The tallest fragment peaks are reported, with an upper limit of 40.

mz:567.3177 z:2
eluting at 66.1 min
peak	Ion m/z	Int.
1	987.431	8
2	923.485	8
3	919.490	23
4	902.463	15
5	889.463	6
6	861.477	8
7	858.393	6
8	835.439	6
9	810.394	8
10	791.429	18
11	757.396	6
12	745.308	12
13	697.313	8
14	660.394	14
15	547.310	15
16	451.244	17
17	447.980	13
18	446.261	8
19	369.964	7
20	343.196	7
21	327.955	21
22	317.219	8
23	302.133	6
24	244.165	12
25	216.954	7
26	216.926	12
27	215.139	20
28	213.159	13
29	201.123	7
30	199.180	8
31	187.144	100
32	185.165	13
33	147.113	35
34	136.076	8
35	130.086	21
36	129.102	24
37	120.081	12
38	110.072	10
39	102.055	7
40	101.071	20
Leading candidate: TIQMLTEAVK
Match probability: 99%
Modifications: none
Molecular formula: C49H88N12O16S
Monoisotopic mass: 1132.6162 Da
Precursor error: +4.1 ppm
Explained intensity: 62%
Bond coverage: 7 of 9
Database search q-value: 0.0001
Taxon: Mus musculus
Observed mass: 1132.621 Da
Order not shown by the fragments: T1-I2, A8-V9
Fragment matches:
101.071,imm(Q)
102.055,imm(E)
129.102,y1-H2O+
130.086,y1-NH3+
147.113,y1+
187.144,a2+
215.139,b2+
302.133,int. TEA
317.219,y3+
343.196,b3+
446.261,y4+
451.244,y8-H2O++
547.310,y5+
660.394,y6+
791.429,y7+
902.463,y8-NH3+
919.490,y8+

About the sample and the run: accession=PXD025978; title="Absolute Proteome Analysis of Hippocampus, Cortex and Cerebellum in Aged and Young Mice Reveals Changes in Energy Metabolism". The sample originates from Mus musculus. Conditions of this sample: strain: C57BL/10J; extract: SDS lysate, MED FASP LysC and trypsin digest. Enzyme: trypsin. The instrument was Q Exactive HF, and the fragmentation method was HCD.